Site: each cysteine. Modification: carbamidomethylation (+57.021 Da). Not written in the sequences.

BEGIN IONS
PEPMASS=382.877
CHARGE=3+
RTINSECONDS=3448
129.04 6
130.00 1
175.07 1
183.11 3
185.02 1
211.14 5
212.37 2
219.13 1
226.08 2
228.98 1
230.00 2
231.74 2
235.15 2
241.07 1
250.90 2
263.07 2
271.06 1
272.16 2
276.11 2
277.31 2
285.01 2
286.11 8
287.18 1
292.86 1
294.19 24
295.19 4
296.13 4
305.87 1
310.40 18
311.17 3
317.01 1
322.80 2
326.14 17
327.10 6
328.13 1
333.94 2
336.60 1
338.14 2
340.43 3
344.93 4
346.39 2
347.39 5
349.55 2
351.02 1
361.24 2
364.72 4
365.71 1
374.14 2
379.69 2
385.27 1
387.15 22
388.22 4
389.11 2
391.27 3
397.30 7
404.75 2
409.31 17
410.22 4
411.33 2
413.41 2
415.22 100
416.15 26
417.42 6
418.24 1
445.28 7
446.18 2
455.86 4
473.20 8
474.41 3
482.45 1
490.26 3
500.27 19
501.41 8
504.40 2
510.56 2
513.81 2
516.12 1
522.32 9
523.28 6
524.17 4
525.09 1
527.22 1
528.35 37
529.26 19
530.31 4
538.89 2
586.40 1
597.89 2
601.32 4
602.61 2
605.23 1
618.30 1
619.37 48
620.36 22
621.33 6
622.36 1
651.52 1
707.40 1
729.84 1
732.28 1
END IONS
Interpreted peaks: 294.19 (y2), 409.31 (y3), 522.32 (y4), 619.37 (y5), 310.40 (y5 2+), 286.11 (b2), 415.22 (b3), 528.35 (b4), 391.27 (y3-H2O), 601.32 (y5-H2O), 397.30 (b3-H2O), 387.15 (a3), 500.27 (a4 or b8 2+), 410.22 (y3 isotope), 416.15 (b3 isotope), 620.36 (y5 isotope)
Best hit: REEIPLDFK - 99%
Modifications: none; Molecular formula: C52H83N13O16; Protein: M-phase phosphoprotein 8 (MPHOSPH8, Q99549); Position in protein: 468-476

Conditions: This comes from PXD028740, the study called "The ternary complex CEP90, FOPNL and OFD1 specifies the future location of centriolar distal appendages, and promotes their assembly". Sampled organism(s): Homo sapiens. Experimental condition: strain: HEK293 Flp-In T-REx; material: centrosome-nucleus complexes; extract: streptavidin pull-down (BioID). For digestion, trypsin was used. Tandem mass spectra were obtained on Orbitrap Fusion by means of CID fragmentation. Fragment m/z values are accurate only to about 0.5.